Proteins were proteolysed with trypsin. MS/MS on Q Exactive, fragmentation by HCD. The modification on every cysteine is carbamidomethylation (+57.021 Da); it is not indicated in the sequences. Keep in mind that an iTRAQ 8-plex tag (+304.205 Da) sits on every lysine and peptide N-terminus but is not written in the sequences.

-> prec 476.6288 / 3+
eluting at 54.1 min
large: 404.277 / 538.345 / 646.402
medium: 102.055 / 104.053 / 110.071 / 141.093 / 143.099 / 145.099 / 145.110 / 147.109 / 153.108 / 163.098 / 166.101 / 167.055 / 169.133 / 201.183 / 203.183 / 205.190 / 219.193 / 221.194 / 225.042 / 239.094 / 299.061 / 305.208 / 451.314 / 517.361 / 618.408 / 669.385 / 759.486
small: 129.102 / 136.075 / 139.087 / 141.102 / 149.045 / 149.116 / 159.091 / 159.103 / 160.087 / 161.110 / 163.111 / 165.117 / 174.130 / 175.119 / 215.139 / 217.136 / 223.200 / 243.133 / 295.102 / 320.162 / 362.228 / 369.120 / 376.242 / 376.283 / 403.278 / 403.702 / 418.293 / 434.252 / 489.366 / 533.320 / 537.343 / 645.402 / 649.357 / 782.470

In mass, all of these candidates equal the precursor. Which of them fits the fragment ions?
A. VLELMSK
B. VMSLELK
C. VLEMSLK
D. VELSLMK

A, VLELMSK. Number of matched b and y ions: 8 for A, 2 for B, 5 for C and 5 for D.

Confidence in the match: 0.98
Assignments:
102.055: imm E
104.053: imm M
215.139: int LE-CO
243.133: int LE
305.208: cleaved tag
376.283: a1
404.277: b1
451.314: y1
489.366: a2
517.361: b2
538.345: y2
618.408: a3
646.402: b3
669.385: y3
759.486: b4
782.470: y4